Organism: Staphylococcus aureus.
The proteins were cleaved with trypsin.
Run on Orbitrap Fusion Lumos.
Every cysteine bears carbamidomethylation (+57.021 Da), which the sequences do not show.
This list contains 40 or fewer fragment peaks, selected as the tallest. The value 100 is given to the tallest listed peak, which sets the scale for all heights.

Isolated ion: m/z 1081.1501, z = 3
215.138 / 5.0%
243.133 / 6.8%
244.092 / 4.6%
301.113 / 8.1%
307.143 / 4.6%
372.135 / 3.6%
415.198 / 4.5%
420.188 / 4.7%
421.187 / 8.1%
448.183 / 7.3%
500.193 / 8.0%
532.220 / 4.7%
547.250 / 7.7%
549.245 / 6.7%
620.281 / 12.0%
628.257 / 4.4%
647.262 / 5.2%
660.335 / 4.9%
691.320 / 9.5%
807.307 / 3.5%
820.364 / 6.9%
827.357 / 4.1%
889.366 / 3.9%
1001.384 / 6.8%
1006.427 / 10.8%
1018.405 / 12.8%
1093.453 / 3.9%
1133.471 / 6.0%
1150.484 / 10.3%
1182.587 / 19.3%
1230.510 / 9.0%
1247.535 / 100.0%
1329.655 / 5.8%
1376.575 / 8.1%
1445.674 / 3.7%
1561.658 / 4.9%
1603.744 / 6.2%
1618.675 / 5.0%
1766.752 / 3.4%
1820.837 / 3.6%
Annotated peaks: b2 at 244.092; b3 at 301.113; y2 at 307.143; int PCN at 372.135; a4 at 420.188; y3 at 421.187; b4 at 448.183; int PCNQ at 500.193; y4-NH3 at 532.220; b5 at 547.250; y4 at 549.245; y5 at 620.281; int PCNQF at 647.262; b6 at 660.335; y6 at 691.320; y7 at 820.364; y9 at 1006.427; y10 at 1093.453; y11 at 1150.484; y12-NH3 at 1230.510; y12 at 1247.535; y13 at 1376.575; y15 at 1561.658; y16 at 1618.675
Peptide: DQGFVILGFPCNQFGGQEPGSGEEAAQNCK, very strong
Modifications: only the fixed ones | Chemical formula: C138H205N39O48S2 | Calculated mass: 3240.4241 Da | Error: +1.4 ppm | Matched intensity: 72% | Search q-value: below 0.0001 | From protein: Glutathione peroxidase homolog BsaA (bsaA, P64290) | Protein positions: 54-83 | Measured neutral mass: 3240.428 Da